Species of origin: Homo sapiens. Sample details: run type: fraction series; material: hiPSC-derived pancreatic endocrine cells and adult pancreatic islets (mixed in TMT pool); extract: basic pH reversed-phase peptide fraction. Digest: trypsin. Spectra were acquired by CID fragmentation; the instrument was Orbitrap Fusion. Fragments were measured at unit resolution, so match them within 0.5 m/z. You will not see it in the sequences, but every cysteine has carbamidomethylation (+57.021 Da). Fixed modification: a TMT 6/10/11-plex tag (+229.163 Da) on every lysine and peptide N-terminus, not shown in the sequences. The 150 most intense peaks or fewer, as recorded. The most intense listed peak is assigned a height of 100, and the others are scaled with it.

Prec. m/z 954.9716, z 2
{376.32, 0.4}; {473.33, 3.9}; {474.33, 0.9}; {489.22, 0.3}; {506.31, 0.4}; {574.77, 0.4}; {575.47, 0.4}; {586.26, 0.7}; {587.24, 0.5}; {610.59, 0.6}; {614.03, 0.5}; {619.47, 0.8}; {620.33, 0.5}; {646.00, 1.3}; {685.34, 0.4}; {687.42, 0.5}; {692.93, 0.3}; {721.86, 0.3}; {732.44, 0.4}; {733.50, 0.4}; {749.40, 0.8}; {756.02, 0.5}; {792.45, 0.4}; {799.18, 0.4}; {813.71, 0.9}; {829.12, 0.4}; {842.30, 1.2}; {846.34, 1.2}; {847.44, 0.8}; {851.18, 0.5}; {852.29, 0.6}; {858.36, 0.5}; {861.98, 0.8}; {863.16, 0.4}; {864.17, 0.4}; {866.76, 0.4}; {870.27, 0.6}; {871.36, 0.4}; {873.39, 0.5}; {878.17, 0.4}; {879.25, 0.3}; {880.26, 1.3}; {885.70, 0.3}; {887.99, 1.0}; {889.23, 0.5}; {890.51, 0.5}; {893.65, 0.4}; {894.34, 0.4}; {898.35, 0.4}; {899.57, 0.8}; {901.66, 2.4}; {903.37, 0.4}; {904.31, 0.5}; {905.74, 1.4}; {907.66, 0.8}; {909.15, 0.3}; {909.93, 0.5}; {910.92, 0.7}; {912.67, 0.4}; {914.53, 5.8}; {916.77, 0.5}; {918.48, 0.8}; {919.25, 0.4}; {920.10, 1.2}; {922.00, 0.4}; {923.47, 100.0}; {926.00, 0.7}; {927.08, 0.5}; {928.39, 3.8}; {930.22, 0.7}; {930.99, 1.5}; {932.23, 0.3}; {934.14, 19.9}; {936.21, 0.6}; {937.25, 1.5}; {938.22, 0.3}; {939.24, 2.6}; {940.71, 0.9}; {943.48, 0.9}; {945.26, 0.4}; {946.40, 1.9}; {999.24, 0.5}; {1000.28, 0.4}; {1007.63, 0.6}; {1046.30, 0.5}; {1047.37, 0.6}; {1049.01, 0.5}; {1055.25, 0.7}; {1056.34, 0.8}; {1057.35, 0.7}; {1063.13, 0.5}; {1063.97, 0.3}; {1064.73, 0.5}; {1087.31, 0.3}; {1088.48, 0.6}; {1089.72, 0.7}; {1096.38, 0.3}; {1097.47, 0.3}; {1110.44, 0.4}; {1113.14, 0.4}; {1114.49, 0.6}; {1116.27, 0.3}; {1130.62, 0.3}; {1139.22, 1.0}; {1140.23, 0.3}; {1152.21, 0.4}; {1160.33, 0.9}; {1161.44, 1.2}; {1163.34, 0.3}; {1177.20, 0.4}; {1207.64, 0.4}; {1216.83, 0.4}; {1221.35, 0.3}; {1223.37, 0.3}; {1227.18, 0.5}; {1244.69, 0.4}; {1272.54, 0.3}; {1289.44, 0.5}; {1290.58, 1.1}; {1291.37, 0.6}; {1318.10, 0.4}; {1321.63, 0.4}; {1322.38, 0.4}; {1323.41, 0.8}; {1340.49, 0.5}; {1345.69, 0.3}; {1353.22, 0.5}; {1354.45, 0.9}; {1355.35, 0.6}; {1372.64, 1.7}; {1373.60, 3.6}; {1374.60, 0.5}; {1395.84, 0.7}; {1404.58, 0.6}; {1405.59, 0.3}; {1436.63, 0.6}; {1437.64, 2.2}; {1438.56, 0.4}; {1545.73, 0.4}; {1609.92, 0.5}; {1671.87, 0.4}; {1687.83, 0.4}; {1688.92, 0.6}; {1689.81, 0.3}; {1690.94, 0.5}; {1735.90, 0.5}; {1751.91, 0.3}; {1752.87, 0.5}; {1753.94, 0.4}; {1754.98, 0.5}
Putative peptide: AGDM[+15.9949]ENAENILTVMR
Chance of being right: 90%
Other candidates: none
PTMs: oxidation on M4
Monoisotopic mass: 1907.9284 Da
Share of listed intensity explained: 11%
Backbone bonds with an ion: 2 of 14
Protein: Leucine-rich PPR motif-containing protein, mitochondrial (LRPPRC, P42704)
Residues: 245-259
Taxon: Homo sapiens
Interpreted peaks: 473.33 [b3], 934.14 [b7], 474.33 [b3 iso1]